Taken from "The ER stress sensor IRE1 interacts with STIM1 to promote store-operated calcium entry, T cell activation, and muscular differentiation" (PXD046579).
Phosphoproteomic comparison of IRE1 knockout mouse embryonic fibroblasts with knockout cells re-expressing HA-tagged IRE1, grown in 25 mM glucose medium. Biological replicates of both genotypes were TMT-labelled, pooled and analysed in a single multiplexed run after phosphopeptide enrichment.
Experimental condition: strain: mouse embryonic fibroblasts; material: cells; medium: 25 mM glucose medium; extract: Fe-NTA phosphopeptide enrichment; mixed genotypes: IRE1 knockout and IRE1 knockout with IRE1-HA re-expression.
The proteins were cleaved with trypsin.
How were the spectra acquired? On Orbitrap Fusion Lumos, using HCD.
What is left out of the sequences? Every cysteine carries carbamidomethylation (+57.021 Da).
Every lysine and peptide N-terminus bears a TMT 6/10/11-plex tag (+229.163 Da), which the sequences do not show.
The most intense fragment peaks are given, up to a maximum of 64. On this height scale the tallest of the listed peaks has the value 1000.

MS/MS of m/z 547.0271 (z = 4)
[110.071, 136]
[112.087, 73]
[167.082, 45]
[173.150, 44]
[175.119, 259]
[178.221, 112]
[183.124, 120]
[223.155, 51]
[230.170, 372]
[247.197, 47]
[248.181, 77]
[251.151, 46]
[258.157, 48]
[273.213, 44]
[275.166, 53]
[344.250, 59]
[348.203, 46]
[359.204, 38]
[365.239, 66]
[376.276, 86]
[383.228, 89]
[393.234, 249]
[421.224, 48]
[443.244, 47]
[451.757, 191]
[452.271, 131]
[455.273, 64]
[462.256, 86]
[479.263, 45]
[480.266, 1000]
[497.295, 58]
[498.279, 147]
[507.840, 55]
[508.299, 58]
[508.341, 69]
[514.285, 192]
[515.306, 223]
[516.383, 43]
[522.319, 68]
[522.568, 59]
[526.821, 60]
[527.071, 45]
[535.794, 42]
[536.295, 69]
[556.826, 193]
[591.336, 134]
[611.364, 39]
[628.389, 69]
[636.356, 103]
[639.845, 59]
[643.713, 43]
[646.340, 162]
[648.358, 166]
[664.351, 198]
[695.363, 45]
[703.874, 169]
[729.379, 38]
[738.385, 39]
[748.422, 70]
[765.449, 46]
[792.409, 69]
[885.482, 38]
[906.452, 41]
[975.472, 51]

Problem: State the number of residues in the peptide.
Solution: Peptide length = 16 residues.

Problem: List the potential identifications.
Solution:
* YSPSQNS(ph)PIHHIPSRR (99%)

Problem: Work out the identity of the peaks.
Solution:
y1 175.119
y4 515.306
y4^2 258.157
y5 628.389
y6 765.449
y6^2 383.228
y7^2 451.757
y8^2 508.299
y9^2 556.826
b1 393.234
b2 480.266
b4 664.351
b5 792.409
b6 906.452
y4-H2O 497.295
y4-NH3 498.279
y5-NH3 611.364
y6-NH3 748.422
y7-NH3 885.482
y7-NH3^2 443.244
y10-H3PO4^2 591.336
y11-H3PO4^2 648.358
b2-H2O 462.256
b4-H2O 646.340
b7-H3PO4 975.472
a1 365.239
a2 452.271
a4 636.356
internal IH-CO 223.155
internal IH 251.151
internal PIH 348.203
immonium H 110.071
immonium R-NH3 112.087
whole tag 230.170

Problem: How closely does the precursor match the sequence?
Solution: With a calculated m/z of 547.0271, the error comes to 0.0 ppm.

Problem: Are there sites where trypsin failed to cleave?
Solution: The chain stayed uncut after R15, which makes 1.

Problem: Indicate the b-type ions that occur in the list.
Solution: b1, b2, b4, b5 and b6.